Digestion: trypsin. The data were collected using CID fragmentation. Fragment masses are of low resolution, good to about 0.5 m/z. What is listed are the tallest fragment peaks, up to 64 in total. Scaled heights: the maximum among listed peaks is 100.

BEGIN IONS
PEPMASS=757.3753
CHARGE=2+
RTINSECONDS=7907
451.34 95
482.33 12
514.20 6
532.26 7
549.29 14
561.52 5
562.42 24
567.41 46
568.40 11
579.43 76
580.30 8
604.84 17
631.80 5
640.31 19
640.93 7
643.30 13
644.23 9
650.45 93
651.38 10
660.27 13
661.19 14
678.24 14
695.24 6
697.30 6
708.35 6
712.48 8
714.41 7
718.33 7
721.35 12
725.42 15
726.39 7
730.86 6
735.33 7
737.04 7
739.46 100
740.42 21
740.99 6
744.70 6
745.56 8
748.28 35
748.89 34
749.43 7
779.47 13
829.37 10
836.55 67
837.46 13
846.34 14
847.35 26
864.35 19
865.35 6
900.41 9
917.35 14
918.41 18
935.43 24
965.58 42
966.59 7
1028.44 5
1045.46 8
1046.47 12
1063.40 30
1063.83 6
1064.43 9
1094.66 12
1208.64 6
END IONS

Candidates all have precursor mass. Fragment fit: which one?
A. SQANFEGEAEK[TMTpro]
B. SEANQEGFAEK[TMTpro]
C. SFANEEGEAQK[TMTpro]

C, which is SFANEEGEAQK[TMTpro].

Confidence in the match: very strong
Ion assignments: {"y1": 451.34, "b5-NH3": 532.26, "b5": 549.29, "y2-NH3": 562.42, "y2": 579.43, "y2 13C": 580.30, "y8²⁺": 604.84, "y9²⁺": 640.31, "y3": 650.45, "y3 13C": 651.38, "b6-H2O": 660.27, "b6-NH3": 661.19, "b6": 678.24, "b7-NH3": 718.33, "b7": 735.33, "precursor-H2O²⁺": 748.28, "y4": 779.47, "y5": 836.55, "y5 13C": 837.46, "b8-H2O": 846.34, "b8-NH3": 847.35, "b8": 864.35, "b8 13C": 865.35, "b9-H2O": 917.35, "b9-NH3": 918.41, "b9": 935.43, "y6": 965.58, "y6 13C": 966.59, "b10-H2O": 1045.46, "b10-NH3": 1046.47, "b10": 1063.40, "y7": 1094.66, "y8": 1208.64}